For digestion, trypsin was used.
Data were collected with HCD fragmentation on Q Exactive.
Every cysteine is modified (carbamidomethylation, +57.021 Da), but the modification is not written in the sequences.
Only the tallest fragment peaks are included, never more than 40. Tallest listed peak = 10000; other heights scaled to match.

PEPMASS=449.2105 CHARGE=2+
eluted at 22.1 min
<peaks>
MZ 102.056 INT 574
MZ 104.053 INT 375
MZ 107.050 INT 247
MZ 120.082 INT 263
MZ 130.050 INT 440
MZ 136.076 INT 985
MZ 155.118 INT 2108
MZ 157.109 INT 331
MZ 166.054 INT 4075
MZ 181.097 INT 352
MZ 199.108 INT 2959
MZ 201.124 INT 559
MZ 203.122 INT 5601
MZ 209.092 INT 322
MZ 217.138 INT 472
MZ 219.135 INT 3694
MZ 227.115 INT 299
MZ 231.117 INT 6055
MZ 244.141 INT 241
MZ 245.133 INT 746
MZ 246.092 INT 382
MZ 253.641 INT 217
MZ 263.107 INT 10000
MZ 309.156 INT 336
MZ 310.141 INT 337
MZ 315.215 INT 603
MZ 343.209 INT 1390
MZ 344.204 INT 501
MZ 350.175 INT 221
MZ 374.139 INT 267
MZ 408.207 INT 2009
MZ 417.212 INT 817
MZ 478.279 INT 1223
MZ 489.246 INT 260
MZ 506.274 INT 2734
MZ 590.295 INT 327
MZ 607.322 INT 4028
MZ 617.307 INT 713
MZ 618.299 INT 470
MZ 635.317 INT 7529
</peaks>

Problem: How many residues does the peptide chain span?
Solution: Residues: 7.

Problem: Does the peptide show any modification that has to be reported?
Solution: Yes, the following: oxidation on M7.

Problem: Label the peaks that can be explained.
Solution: imm(E) = 102.06, imm(M) = 104.05, imm(Y) = 136.08, y1 = 166.05, y2-CH4SO = 199.11, b2-NH3 = 227.12, b2 = 244.14, b4(2+) = 253.64, y2 = 263.11, b5-H2O(2+) = 309.16, a3 = 315.22, b3 = 343.21, int(SVY) = 350.18, y3-H2O = 374.14, parent-CH4SO(2+) = 417.21, a4 = 478.28, b4-NH3 = 489.25, b4 = 506.27, a5 = 607.32, b5-H2O = 617.31, b5 = 635.32

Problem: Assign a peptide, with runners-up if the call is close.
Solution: RSVYEPM(+15.99) - high, 99%